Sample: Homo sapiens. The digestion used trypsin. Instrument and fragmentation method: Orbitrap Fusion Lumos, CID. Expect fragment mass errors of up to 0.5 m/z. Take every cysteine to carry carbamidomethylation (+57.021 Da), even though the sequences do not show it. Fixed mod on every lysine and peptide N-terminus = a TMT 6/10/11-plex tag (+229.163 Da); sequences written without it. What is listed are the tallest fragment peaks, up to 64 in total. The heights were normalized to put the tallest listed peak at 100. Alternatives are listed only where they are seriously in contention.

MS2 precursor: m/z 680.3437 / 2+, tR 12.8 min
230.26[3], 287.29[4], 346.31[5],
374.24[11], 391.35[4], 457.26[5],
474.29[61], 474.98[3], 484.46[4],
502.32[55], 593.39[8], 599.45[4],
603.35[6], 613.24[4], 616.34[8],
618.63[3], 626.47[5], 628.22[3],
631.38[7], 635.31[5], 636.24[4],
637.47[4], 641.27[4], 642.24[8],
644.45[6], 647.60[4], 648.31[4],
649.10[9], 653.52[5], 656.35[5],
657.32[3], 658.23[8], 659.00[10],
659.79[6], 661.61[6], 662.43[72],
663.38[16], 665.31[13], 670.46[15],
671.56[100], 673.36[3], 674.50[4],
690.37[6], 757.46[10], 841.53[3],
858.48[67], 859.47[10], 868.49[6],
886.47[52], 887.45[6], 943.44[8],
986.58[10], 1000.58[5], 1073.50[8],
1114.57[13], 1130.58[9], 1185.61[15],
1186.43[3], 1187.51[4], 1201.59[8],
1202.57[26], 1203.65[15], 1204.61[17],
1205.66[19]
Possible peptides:
1. GSQPASEGGNAR 99%
Modifications: only the fixed ones; Elemental formula: C51[13C]4H91N18[15N]O21; Theoretical neutral mass: 1358.6741 Da; Precursor mass error: -1.0 ppm; Intensity explained: 59%; Backbone bonds with an ion: 11 of 11; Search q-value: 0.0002; Species: Homo sapiens; Precursor neutral mass: 1358.673 Da; Residues whose order the peaks leave open: none
Assigned peaks:
  287.29 b1
  346.31 a2
  374.24 b2
  457.26 y5-NH3
  474.29 y5 or a3
  502.32 b3
  599.45 b4
  603.35 y6
  653.52 b5-NH3
  670.46 b5
  671.56 precursor-H2O++
  673.36 y7-NH3
  690.37 y7
  757.46 b6
  858.48 y9
  859.47 y9 M+1
  868.49 b7-H2O
  886.47 b7
  887.45 b7 M+1
  943.44 b8
  986.58 y10
  1000.58 b9
  1073.50 y11
  1114.57 b10
  1185.61 b11
  1186.43 b11 M+1